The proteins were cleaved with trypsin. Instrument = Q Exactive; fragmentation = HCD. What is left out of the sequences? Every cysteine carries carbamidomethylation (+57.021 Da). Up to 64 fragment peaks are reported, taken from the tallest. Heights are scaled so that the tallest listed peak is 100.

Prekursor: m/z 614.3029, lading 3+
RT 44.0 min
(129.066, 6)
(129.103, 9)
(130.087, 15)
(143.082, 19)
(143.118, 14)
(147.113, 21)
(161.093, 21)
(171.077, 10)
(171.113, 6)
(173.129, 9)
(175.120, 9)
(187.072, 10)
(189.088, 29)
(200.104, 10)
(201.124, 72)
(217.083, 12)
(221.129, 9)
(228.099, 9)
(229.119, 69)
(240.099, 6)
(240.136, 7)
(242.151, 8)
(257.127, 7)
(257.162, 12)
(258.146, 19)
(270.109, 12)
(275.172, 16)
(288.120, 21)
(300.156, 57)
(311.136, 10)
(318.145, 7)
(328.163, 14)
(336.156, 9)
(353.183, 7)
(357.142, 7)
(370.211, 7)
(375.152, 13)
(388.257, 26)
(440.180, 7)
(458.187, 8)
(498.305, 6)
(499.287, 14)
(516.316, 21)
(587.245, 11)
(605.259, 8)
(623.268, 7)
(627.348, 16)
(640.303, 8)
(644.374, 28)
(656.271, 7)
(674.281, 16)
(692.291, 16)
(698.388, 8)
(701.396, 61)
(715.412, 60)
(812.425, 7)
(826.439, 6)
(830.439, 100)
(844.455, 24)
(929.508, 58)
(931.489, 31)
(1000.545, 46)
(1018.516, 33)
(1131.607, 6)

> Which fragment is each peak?
715.412 (y6) | 1018.516 (y9) | 931.489 (y8) | 189.088 (b2) | 644.374 (y5) | 388.257 (y3) | 844.455 (y7) | 147.113 (y1) | 516.316 (y4) | 161.093 (a2) | 288.120 (internal TGE) | 258.146 (y2-NH3) | 627.348 (y5-NH3) | 275.172 (y2) | 692.291 (b7-H2O) | 130.087 (y1-NH3) | 499.287 (y4-NH3) | 328.163 (internal AQQ) | 375.152 (b4) | 257.162 (y2-H2O) | 270.109 (internal TGE-H2O) | 171.077 (b2-H2O) | 228.099 (b3-H2O) | 129.103 (y1-H2O) | 336.156 (internal TFS) | 698.388 (y6-NH3) | 605.259 (b6-H2O) | 458.187 (b5-H2O) | 370.211 (internal QQL) | 357.142 (b4-H2O) | 623.268 (b6) | 318.145 (internal TFS-H2O) | 826.439 (y7-H2O) | 1131.607 (y10) | 498.305 (y4-H2O)

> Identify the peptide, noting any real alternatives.
STGETFSLSSEAQQLQK - confident
Looks chimeric with: DLAVEGNEIIR [z=2] - 175.120 (y1) | 229.119 (b2) | 300.156 (b3) | 701.396 (y6) | 830.439 (y7) | 929.508 (y8) | 1000.545 (y9)